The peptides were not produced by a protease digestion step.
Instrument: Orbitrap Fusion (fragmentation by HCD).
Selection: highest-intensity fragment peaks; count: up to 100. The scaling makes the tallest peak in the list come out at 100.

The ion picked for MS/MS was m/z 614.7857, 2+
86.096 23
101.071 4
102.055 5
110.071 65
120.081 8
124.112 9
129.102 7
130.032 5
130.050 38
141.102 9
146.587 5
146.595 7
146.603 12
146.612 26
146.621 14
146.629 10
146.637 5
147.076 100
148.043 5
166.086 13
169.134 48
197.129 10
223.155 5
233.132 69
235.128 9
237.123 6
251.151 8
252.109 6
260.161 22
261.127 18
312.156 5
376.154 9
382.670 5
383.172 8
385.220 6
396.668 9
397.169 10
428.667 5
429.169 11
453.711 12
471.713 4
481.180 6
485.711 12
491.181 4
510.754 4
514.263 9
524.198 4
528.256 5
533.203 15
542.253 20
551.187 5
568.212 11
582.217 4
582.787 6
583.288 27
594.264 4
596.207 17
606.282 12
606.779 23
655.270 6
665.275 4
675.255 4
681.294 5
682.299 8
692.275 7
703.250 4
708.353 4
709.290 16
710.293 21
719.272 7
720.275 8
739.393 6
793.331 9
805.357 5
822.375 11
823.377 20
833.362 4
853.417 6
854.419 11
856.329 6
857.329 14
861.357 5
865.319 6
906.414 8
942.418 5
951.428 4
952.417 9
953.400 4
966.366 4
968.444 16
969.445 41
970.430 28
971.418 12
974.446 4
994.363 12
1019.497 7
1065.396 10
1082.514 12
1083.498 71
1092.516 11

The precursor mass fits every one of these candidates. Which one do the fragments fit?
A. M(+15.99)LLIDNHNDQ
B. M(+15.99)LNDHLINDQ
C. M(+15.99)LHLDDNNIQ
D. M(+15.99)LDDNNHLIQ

(D)
Matches (b and y ions) = 5 for A, 5 for B, 5 for C and 10 for D.

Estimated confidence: 0.99
Fragment assignments: 147.076 -> y1+, 260.161 -> y2+, 853.417 -> y7+, 968.444 -> y8+, 261.127 -> b2+, 376.154 -> b3+, 491.181 -> b4+, 719.272 -> b6+, 856.329 -> b7+, 428.667 -> b7++, 130.050 -> y1-NH3+, 197.129 -> b2-CH4SO+, 312.156 -> b3-CH4SO+, 655.270 -> b6-CH4SO+, 233.132 -> a2+, 582.787 -> parent-CH4SO++, 481.180 -> int(DNNH), 86.096 -> L/I immonium, 101.071 -> Q immonium, 110.071 -> H immonium